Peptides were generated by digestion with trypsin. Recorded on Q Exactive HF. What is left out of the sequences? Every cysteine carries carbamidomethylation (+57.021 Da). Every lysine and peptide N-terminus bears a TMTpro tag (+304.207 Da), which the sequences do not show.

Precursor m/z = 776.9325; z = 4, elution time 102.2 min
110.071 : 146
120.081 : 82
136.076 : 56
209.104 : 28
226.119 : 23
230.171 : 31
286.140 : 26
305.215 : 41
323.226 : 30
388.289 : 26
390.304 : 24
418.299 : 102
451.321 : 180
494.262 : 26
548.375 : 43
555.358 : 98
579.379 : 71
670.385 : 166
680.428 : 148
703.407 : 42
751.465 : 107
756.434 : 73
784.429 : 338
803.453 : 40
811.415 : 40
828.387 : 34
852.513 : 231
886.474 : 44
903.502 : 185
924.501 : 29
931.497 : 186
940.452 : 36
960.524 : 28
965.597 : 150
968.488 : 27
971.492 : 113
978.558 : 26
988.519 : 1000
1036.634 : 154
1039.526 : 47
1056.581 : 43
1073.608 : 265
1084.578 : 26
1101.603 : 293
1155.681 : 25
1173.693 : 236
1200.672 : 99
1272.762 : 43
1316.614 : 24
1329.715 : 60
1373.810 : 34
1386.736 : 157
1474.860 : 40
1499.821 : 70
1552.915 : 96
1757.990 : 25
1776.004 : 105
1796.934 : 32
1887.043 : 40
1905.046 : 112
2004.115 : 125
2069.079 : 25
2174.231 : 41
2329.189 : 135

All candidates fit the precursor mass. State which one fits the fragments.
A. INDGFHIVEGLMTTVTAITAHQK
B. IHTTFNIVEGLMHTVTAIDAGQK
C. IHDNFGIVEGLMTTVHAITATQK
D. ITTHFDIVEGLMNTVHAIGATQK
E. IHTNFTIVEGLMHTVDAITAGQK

C.

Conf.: 0.99
Peaks accounted for: {"b6": 988.519, "b4": 784.429, "b7": 1101.603, "a7": 1073.608, "y8": 1173.693, "y5": 852.513, "b5": 931.497, "a5": 903.502, "y1": 451.321, "b3": 670.385, "b10": 1386.736, "y7": 1036.634, "y6": 965.597, "y3": 680.428, "immonium H": 110.071, "y16": 2004.115, "b6-NH3": 971.492, "y15": 1905.046, "y4": 751.465, "y14": 1776.004, "b1": 418.299, "b8": 1200.672, "b2": 555.358, "immonium F": 120.081, "a4": 756.434, "y2": 579.379, "b11": 1499.821, "b9": 1329.715, "y9": 1272.762, "y18": 2174.231, "whole tag": 305.215, "y12(2+)": 803.453, "y11": 1474.860, "y15-H2O": 1887.043, "y10": 1373.810, "int HA": 209.104, "a6": 960.524, "int VEG": 286.140, "b7-NH3": 1084.578, "y14-H2O": 1757.990, "b16": 2069.079, "y8-H2O": 1155.681, "a1": 390.304}